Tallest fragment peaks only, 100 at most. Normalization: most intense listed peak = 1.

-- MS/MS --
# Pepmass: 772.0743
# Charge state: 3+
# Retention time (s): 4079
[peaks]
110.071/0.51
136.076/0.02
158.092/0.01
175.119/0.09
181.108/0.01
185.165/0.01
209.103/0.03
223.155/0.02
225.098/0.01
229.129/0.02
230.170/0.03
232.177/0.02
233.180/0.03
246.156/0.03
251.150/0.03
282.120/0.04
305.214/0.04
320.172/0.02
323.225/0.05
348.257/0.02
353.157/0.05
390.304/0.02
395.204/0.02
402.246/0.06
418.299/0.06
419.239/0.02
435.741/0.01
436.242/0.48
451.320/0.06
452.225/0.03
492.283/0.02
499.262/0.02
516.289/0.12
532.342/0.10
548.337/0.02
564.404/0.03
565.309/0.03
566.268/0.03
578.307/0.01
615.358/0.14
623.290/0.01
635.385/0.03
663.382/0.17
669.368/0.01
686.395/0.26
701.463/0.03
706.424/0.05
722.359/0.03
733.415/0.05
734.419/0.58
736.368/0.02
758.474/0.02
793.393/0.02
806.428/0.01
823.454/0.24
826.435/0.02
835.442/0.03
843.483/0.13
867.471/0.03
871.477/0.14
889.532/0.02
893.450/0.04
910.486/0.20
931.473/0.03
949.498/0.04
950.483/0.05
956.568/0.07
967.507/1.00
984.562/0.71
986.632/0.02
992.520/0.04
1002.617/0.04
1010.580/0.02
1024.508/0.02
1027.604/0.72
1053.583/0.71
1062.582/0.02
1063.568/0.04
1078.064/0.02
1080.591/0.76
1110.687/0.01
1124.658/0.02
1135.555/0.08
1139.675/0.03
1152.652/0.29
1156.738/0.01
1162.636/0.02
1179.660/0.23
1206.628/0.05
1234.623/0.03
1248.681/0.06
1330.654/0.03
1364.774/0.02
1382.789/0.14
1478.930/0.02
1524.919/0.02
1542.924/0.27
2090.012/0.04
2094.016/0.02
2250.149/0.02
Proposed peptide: [TMTpro]-INMAHLC[Trioxidation]VIGSHAVNGVAR
Confidence: probable, 90%
Chemical formula: C91[13C]7H165N29[15N]2O29S2
Monoisotopic mass: 2313.2006 Da
Error: +0.2 ppm
Explained intensity: 67%
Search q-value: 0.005
Taxon: Rattus norvegicus
Neutral mass: 2313.201 Da
Stretches of unproven order: G16-V17
Annotation: immonium H at 110.071, y1-NH3 at 158.092, y1 at 175.119, AH-CO internal at 181.108, AH internal at 209.103, HL-CO internal at 223.155, SH internal at 225.098, y2-NH3 at 229.129, y2 at 246.156, HL internal at 251.150, GSH internal at 282.120, whole tag at 305.214, GSHA internal at 353.157, a1 at 390.304, IGSH internal at 395.204, y4 at 402.246, b1 at 418.299, b5++ at 436.242, y5-NH3 at 499.262, y5 at 516.289, b2 at 532.342, y6 at 615.358, a3 at 635.385, b3 at 663.382, y7-NH3 at 669.368, y7 at 686.395, a4 at 706.424, b4 at 734.419, y8-NH3 at 806.428, y8 at 823.454, a5 at 843.483, b5 at 871.477, y9 at 910.486, y10-H2O at 949.498, y10-NH3 at 950.483, a6 at 956.568, y10 at 967.507, b6 at 984.562, y11-H2O at 1062.582, y11-NH3 at 1063.568, y11 at 1080.591, b7 at 1135.555, y12-NH3 at 1162.636, y12 at 1179.660, a8 at 1206.628, b8 at 1234.623, y13 at 1330.654

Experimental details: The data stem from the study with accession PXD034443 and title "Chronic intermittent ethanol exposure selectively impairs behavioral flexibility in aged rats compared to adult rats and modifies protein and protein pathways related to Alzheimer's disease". Source organism: Rattus norvegicus. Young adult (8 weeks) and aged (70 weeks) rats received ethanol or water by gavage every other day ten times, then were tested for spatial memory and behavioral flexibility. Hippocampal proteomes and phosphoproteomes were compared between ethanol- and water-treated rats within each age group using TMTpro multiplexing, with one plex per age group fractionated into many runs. Sample conditions: material: hippocampus; time: aged (70 weeks old at start); tmt mix: ethanol gavage and water gavage rats; fraction: 12. The digest was prepared with trypsin. Acquisition instrument: Q Exactive HF.